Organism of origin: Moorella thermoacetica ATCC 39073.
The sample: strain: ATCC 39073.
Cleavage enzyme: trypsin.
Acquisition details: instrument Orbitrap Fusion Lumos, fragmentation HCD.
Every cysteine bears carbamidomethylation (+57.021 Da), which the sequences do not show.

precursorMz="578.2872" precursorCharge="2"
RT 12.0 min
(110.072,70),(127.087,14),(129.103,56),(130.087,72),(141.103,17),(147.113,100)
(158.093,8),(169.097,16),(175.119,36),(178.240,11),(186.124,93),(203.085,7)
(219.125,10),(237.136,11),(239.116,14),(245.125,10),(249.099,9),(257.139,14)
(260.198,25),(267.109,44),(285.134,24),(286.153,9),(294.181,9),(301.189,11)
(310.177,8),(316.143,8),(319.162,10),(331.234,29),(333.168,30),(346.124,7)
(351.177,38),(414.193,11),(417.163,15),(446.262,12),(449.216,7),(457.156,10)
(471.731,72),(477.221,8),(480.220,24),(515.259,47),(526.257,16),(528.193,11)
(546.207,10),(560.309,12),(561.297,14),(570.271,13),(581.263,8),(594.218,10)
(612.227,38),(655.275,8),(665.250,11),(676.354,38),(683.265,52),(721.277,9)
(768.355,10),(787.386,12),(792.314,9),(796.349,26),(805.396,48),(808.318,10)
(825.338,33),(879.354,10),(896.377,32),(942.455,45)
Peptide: NVHETEDAIK - secure
Precursor error: +2.7 ppm
Matched intensity: 63%
Residues whose order the peaks leave open: N1-V2
Marked peaks:
110.072,imm(H)
129.103,y1-H2O
130.087,y1-NH3
147.113,y1
186.124,a2
237.136,VH internal
239.116,HE-CO internal
249.099,HE-H2O internal
260.198,y2
267.109,HE internal
331.234,y3
333.168,b3-H2O
346.124,TED internal
351.177,b3
417.163,TEDA internal
446.262,y4
471.731,y8 2+
480.220,b4
581.263,b5
676.354,y6
787.386,y7-H2O
805.396,y7
808.318,b7-NH3
825.338,b7
879.354,b8-NH3
896.377,b8
942.455,y8